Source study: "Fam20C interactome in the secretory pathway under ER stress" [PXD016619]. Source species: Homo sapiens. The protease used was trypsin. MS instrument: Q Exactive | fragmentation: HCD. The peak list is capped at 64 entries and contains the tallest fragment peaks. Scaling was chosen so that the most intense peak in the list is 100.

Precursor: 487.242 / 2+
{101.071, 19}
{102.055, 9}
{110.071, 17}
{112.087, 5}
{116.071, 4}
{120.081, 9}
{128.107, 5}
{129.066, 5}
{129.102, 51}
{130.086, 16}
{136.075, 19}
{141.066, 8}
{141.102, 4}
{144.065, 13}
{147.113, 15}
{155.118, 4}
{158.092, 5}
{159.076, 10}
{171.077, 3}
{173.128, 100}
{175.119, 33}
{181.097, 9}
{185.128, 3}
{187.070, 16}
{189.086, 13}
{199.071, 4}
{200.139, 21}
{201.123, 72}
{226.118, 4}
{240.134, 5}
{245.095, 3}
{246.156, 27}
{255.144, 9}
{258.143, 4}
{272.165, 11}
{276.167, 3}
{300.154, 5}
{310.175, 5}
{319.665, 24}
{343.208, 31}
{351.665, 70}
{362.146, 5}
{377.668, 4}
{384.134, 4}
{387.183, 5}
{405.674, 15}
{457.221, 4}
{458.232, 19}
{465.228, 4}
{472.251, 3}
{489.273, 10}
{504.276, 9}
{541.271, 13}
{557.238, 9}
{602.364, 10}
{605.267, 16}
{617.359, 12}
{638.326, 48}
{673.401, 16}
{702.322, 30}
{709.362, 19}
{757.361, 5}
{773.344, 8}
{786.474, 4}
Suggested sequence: SLAPM(ox)DAPR (confident)
Molecular formula: C40H68N12O14S; Calculated monoisotopic mass: 972.4699 Da; Neutral mass: 972.469 Da; Order not fixed by the main ion series: S1-L2
Interpreted peaks:
- imm. R-NH3, 112.087
- y1-NH3, 158.092
- DA-CO internal, 159.076
- a2, 173.128
- y1, 175.119
- LA internal, 185.128
- DA internal, 187.070
- b2, 201.123
- PM(ox) internal, 245.095
- y2-NH3, 255.144
- b3, 272.165
- y6-CH4SO^2+, 319.665
- y3, 343.208
- y6^2+, 351.665
- y7^2+, 387.183
- y4, 458.232
- y5-CH4SO, 541.271
- y5, 605.267
- y6-CH4SO, 638.326
- b7, 702.322
- y7-CH4SO, 709.362